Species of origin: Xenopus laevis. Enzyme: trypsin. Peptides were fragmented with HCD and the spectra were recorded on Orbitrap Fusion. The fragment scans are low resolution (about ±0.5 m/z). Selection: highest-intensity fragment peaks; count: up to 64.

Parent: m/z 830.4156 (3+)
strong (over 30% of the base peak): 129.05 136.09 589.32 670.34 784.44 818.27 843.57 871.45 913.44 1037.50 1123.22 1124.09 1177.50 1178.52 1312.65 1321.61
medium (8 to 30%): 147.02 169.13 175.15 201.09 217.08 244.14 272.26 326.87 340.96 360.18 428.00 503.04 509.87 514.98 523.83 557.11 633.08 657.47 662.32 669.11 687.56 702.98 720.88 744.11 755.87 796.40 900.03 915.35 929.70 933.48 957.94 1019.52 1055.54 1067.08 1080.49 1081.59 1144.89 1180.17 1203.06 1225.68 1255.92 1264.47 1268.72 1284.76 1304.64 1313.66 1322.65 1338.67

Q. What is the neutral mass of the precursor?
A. 2488.225 Da; that is (m/z − 1.00728) times 3.

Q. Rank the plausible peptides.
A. LRSEALNSPSLGSPFDNTARDEL - 0.99

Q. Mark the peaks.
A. 136.09 -> b2 2+, 589.32 -> y10 2+, 633.08 -> y11 2+, 670.34 -> b6, 784.44 -> b7, 818.27 -> y7, 871.45 -> b8, 915.35 -> y8-H2O, 933.48 -> y8, 957.94 -> y18-H2O 2+, 1037.50 -> b10-H2O, 1055.54 -> b10, 1067.08 -> y20 2+, 1080.49 -> y9, 1177.50 -> y10, 1178.52 -> y10 iso1, 1225.68 -> b12, 1264.47 -> y11, 1312.65 -> b13, 1313.66 -> b13 iso1, 1321.61 -> y12, 1322.65 -> y12 iso1

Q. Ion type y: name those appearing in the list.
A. y7, y8, y9, y10, y11, y12 and y20.

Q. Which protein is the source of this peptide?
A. Procollagen galactosyltransferase 1-A (colgalt1-a, A0JPH3), residues 589 to 611; it is shared, with other genes numbering 1.

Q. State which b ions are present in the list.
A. b2, b6, b7, b8, b10, b12 and b13.

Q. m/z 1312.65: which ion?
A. Peak m/z 1312.65 -> b13: the first 13 residues (LRSEALNSPSLGS), charge 1+.